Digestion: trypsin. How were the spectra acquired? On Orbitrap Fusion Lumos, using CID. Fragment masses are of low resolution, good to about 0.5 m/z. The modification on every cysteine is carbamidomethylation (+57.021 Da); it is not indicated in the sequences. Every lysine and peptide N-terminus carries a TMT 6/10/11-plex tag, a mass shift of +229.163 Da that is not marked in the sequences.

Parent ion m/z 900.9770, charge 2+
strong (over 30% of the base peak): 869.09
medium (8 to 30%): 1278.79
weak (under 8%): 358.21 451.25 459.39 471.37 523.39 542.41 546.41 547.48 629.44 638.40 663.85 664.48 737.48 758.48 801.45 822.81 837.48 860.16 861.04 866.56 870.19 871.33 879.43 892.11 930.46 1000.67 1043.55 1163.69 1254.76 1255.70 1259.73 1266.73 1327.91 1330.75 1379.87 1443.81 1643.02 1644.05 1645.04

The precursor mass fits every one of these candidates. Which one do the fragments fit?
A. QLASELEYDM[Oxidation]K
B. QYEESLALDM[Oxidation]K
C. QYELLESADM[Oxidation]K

Answer A: QLASELEYDM[Oxidation]K. Number of matched b and y ions: 17 for A, 8 for B and 6 for C.

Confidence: 0.99
Assigned peaks: 358.21 b1; 471.37 b2; 523.39 y2; 542.41 b3; 629.44 b4; 638.40 y3; 758.48 b5; 801.45 y4; 892.11 p-H2O 2+; 1000.67 b7; 1163.69 b8; 1278.79 b9; 1330.75 y9; 1443.81 y10